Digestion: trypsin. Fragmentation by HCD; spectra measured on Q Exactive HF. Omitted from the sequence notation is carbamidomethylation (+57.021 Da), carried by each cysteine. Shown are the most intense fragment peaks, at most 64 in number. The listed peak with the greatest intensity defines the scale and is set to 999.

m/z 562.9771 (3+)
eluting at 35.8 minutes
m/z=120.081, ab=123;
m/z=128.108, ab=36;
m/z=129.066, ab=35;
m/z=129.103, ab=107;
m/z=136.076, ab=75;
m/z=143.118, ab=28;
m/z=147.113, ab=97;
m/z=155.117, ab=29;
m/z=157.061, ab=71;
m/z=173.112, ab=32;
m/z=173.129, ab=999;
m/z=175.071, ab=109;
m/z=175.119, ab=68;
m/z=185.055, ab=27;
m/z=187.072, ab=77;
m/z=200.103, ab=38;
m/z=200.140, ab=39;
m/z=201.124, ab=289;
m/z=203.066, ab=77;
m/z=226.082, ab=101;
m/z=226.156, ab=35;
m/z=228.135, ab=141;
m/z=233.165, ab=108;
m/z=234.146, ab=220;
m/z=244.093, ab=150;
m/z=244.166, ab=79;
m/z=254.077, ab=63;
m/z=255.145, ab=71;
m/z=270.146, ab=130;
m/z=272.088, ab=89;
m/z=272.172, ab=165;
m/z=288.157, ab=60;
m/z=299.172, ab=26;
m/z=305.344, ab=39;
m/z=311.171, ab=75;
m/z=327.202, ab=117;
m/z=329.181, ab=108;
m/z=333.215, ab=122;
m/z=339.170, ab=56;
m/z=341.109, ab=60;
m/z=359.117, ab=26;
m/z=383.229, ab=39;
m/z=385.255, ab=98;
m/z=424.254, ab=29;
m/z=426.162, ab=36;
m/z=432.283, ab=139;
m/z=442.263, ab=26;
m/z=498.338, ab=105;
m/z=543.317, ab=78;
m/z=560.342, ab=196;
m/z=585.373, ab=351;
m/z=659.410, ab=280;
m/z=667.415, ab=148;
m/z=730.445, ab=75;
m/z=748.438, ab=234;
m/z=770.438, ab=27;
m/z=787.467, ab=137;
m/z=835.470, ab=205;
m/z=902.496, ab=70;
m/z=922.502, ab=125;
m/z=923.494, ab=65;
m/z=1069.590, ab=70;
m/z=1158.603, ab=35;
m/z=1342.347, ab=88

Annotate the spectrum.
129.066 AG internal; 129.103 y1-H2O; 147.113 y1; 173.129 a2; 187.072 GE internal; 200.103 QA internal; 200.140 VQ-CO internal; 201.124 b2; 226.082 EN-H2O internal; 228.135 VQ internal; 234.146 y2; 244.093 EN internal; 270.146 b3-H2O; 288.157 b3; 299.172 AVQ internal; 311.171 SIQ-H2O internal; 327.202 VQV internal; 329.181 SIQ internal; 333.215 y3; 383.229 b4-H2O; 432.283 y4; 543.317 y5-NH3; 560.342 y5; 659.410 y6; 730.445 y7; 770.438 y8-NH3; 787.467 y8

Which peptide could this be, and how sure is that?
SISIQAGENGAVQVVSK - 0.90

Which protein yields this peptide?
Ribosomal eL28/Mak16 domain-containing protein (BJF96_g4611, A0A2J8DQP3), residues 59 to 75.